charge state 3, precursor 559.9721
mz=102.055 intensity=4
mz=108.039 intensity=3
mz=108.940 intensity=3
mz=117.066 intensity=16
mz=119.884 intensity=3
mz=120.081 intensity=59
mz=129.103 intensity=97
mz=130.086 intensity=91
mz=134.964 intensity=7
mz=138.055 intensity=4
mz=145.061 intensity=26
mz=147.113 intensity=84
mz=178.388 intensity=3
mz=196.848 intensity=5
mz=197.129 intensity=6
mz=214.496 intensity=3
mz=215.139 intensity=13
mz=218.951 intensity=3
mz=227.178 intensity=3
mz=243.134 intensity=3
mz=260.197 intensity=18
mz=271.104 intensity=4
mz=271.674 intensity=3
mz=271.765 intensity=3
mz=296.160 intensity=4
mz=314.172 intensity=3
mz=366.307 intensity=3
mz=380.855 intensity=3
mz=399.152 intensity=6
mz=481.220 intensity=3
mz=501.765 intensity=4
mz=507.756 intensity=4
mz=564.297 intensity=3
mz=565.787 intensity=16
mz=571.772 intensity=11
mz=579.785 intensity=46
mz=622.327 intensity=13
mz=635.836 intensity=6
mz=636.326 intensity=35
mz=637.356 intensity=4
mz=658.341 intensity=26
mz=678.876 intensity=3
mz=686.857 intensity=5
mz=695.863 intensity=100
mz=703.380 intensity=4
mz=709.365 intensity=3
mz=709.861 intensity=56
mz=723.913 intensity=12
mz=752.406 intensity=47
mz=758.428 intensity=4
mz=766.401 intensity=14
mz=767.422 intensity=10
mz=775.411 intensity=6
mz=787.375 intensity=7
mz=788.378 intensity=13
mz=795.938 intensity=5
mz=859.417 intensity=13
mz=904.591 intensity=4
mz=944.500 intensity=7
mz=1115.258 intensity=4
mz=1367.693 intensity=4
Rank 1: SGSGVNNRRTELFLK [0.99]
PTMs: none
Calculated mass: 1676.8958 Da
Mass error: -0.8 ppm
Share of listed intensity explained: 62%
Bond coverage: 7 of 14
Protein match: Golgi SNAP receptor complex member 1 (Gosr1, O88630)
Location: 151-165
Precursor neutral mass: 1676.894 Da
Identified fragments: imm E at 102.055 | a2 at 117.066 | imm F at 120.081 | y1-H2O at 129.103 | y1-NH3 at 130.086 | b2 at 145.061 | y1 at 147.113 | internal EL-CO at 215.139 | internal EL at 243.134 | y2 at 260.197 | b4-H2O at 271.104 | b11²⁺ at 579.785 | b12²⁺ at 636.326 | y10-NH3²⁺ at 637.356 | b13²⁺ at 709.861 | y12²⁺ at 723.913 | y13-H2O²⁺ at 758.428 | b14²⁺ at 766.401 | y13²⁺ at 767.422 | y14²⁺ at 795.938

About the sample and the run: The specimen is from Mus musculus. Peptides were generated by digestion with trypsin. Fragmentation mode: HCD.